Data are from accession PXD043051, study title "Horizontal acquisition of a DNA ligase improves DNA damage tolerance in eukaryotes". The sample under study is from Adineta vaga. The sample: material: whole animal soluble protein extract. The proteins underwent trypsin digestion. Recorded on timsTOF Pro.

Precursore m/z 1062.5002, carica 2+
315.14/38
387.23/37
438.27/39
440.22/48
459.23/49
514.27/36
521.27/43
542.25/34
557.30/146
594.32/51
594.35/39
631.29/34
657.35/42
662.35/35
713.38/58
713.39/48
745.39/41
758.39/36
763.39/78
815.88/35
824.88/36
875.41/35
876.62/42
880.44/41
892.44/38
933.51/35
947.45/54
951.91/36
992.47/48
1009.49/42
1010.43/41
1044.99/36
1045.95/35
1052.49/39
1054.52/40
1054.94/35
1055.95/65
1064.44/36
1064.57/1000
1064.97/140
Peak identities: y7 = 875.41, y14++ = 824.88, b7 = 662.35, b8 +T = 763.39, y14-H2O++ = 815.88, b6-H2O = 557.30
Ranked matches:
1) TSSVTVSTLDEEEEELEAR (confidence 60%)
Observed mass: 2122.986 Da